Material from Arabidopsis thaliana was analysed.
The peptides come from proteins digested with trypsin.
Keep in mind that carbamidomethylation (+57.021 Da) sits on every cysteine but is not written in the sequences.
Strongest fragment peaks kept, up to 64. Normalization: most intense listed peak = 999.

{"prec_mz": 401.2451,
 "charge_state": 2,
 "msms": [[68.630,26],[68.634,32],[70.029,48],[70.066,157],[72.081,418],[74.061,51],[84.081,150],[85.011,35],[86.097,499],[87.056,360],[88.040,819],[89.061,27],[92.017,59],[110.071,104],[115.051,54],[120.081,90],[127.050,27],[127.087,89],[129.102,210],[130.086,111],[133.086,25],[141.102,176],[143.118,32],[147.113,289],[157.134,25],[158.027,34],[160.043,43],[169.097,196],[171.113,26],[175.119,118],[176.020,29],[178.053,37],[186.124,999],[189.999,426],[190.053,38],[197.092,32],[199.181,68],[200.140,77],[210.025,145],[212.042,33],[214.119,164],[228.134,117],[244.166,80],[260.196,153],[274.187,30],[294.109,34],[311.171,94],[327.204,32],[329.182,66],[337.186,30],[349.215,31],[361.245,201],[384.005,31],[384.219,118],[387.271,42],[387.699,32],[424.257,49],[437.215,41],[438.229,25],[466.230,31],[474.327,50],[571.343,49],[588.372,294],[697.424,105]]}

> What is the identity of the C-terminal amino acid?
Lysine [K].

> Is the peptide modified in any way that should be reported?
No, none to report.

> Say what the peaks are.
147.113	y1 +K
260.196	y2 +L
361.245	y3 +T
474.327	y4 +I
588.372	y5 +N
214.119	b2 +NV
129.102	y1-18
130.086	y1-17
571.343	y5-17
197.092	b2-17
87.056	a1
186.124	a2
200.140	internal-NI-28
228.134	internal-NI
311.171	internal-NIT-18
327.204	internal-VNI
329.182	internal-NIT
72.081	imm V
74.061	imm T
84.081	imm K-17
86.097	imm L/I

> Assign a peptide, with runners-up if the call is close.
- NVNITLK: 99%

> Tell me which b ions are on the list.
b2.